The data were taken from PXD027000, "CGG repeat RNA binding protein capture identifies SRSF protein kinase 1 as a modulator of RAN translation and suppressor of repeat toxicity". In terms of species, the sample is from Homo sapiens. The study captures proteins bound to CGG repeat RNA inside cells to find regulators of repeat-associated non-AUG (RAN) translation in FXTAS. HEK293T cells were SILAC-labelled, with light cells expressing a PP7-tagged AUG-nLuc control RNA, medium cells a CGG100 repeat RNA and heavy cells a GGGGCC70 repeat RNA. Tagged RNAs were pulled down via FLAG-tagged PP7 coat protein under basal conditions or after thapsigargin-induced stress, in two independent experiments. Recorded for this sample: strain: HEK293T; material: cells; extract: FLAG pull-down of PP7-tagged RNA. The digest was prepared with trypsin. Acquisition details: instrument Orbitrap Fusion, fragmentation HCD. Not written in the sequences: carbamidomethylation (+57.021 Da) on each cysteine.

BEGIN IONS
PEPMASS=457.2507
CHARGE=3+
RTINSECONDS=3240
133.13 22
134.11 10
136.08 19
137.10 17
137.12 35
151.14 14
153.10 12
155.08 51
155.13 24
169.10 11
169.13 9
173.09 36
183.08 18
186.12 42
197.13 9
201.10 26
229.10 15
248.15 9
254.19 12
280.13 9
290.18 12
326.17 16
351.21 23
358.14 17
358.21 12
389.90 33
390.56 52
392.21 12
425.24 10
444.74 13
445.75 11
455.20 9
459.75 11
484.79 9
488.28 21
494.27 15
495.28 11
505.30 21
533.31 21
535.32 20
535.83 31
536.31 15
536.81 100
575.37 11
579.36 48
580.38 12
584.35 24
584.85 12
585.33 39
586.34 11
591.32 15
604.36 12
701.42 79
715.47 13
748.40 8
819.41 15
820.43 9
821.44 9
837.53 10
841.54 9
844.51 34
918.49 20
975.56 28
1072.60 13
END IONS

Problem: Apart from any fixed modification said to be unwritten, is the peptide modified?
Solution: Yes. Reportable: a heavy SILAC label on K7 and a heavy SILAC label on K12.

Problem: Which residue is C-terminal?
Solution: The residue is lysine (K).

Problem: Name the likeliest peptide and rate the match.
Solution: EAPPMEK(+8)PEVVK(+8)
Match confidence: very high, 99%

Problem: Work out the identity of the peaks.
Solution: 137.12: y1-H2O; 155.13: y1; 173.09: a2; 183.08: b2-H2O; 254.19: y2; 280.13: b3-H2O; 290.18: y5++; 326.17: internal PEV; 358.14: internal PME; 358.21: y9+++; 390.56: y10+++; 425.24: internal PEVV; 455.20: internal PPME; 488.28: y8++; 536.81: y9++; 579.36: y5; 585.33: y10++; 715.47: y6; 844.51: y7; 975.56: y8; 1072.60: y9